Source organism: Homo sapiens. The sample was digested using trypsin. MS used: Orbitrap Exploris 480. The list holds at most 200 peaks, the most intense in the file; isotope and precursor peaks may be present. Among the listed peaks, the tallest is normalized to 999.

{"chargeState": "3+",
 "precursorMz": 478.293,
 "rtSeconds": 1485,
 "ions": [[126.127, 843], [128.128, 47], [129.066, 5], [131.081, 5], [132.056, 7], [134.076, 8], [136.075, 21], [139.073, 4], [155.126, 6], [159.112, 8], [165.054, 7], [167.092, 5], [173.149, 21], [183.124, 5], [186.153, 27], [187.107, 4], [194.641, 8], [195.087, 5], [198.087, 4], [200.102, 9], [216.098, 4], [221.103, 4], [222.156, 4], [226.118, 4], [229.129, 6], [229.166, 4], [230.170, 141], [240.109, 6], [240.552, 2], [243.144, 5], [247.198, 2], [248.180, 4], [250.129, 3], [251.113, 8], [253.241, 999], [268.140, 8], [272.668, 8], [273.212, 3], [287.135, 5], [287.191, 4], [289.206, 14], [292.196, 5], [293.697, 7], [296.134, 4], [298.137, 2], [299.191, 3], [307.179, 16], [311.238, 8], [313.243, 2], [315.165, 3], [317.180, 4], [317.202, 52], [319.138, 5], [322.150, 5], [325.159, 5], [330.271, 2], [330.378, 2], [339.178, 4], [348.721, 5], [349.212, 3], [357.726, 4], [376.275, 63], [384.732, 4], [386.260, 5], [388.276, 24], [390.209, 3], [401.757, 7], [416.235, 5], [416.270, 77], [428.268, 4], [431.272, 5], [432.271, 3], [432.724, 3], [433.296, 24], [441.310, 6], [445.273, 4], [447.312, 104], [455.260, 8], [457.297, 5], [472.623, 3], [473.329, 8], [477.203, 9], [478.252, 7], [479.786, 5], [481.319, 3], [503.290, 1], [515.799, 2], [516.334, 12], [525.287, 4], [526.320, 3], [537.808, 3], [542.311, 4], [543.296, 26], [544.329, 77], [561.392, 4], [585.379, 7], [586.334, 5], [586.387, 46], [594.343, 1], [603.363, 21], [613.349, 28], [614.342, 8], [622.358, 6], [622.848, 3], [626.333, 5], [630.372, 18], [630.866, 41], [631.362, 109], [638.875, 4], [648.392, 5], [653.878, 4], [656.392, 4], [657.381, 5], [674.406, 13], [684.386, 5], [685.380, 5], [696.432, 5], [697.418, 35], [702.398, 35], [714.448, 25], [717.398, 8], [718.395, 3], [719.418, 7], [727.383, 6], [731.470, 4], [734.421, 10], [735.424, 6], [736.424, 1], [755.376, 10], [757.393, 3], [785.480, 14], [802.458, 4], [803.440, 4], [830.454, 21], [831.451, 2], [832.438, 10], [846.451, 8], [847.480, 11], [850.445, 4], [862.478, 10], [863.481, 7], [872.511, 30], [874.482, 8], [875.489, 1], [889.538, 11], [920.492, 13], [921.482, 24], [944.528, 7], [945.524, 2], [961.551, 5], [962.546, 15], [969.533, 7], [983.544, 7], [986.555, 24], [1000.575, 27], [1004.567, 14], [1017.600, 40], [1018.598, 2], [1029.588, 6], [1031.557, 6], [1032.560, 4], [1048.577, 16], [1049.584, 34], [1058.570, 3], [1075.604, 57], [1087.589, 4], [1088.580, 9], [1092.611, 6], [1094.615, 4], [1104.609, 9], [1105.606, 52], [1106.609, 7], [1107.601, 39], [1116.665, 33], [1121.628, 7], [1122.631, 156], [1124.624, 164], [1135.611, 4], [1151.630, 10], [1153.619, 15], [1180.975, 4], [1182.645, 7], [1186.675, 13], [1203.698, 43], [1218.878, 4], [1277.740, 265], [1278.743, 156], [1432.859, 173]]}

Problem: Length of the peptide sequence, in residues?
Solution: 9 residues.

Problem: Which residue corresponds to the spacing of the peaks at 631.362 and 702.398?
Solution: The observed gap, 71.036, agrees with the residue mass of alanine (A), 71.037.

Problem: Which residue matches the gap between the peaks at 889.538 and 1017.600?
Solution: Between the peaks lies a gap of 128.062, matching glutamine (Q), for which the residue mass is 128.059.

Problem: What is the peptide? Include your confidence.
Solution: (+229.16)-SVQSAQRAK(+229.16)
Conf.: 0.99

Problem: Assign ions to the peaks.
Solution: 126.127 is reporter | 1432.859 is precursor | 230.170 is tag ion | 631.362 is b4 | 447.312 is y2 | 416.270 is b2 | 544.329 is b3 | 376.275 is y1 | 317.202 is b1 | 128.128 is reporter | 586.387 is y3-NH3 | 1017.600 is y7 | 702.398 is b5 | 1116.665 is y8 | 872.511 is y6-NH3 | 613.349 is b4-H2O | 1000.575 is y7-NH3 | 714.448 is y4-NH3 | 388.276 is a2 | 986.555 is b7 | 603.363 is a4 | 830.454 is b6 | 785.480 is y5-NH3 | 289.206 is a1 | 674.406 is a5 | 516.334 is a3 | 889.538 is y6 | 401.757 is y5^2+ | 969.533 is b7-NH3 | 293.697 is y3-NH3^2+ | 287.135 is int QSA | 684.386 is b5-H2O | 357.726 is y4-NH3^2+ | 731.470 is y4 | 802.458 is a6 | 445.273 is y6^2+ | 526.320 is b3-H2O | 315.165 is int VQS | 831.451 is b6 13C | 1018.598 is y7 13C

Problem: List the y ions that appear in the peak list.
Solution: y1, y2, y4, y5, y6, y7 and y8.

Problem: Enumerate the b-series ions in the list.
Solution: b1, b2, b3, b4, b5, b6 and b7.

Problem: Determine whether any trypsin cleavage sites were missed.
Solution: The sequence shows 1: after R7.

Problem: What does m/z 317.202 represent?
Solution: m/z 317.202 is identified as b1, representing the first residue (S), charge 1+.